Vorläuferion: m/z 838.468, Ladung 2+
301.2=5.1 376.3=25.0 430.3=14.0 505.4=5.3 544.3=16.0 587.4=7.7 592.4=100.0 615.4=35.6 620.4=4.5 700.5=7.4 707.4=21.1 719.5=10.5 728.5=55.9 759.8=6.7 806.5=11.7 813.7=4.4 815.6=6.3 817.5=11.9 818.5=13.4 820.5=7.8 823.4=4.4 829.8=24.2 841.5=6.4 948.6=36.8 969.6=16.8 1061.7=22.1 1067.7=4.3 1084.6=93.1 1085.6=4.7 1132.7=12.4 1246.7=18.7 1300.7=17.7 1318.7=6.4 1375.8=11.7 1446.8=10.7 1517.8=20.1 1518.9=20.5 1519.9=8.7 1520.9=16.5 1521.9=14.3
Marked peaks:
- y1 +K[+229.1629], 376.3
- y2 +E, 505.4
- y3 +S, 592.4
- y4 +D, 707.4
- y6 +LQ, 948.6
- y7 +L, 1061.7
- y8 +A, 1132.7
- y9 +N, 1246.7
- y10 +E, 1375.8
- b1 +[+229.1629]-A, 301.2
- b2 +E, 430.3
- b3 +N, 544.3
- b4 +A, 615.4
- b5 +L, 728.5
- b6 +L, 841.5
- b7 +Q, 969.6
- b8 +D, 1084.6
- b10 +SE, 1300.7
- y5-H2O, 817.5
- y5-NH3, 818.5
- b6-H2O, 823.4
- b8-NH3, 1067.7
- a4, 587.4
- a5, 700.5
- a6, 813.7
- p-H2O 2+, 829.8
- b8 isotope, 1085.6
Call: [+229.1629]-AENALLQDSEK[+229.1629]
Chance of being right: 0.99
Mods: a TMT 6/10/11-plex tag on the N-terminus and a TMT 6/10/11-plex tag on K11
Chemical formula: C66[13C]8H124N16[15N]2O25
Monoisotopic mass: 1674.9194 Da
Matched intensity: 80%
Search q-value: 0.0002
Protein: Inactive tyrosine-protein kinase PEAK1 (PEAK1, Q9H792)
Protein positions: 1020-1030
Taxon: Homo sapiens
Measured neutral mass: 1674.921 Da
Order not fixed by the main ion series: none

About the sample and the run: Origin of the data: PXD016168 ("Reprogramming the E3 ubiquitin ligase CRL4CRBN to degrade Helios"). The sample was prepared from Homo sapiens. The sample: run type: fraction series; strain: Jurkat; material: cells; health: T-cell acute lymphoblastic leukemia cell line; time: 4 hours; tmt channels: vehicle (DMSO) x3, ALV1 1 µM, ALV2 1 µM; fraction: 24. Digest: trypsin. Note that the data were acquired on Orbitrap Fusion Lumos with CID fragmentation. Fragment tolerance: 0.5 m/z.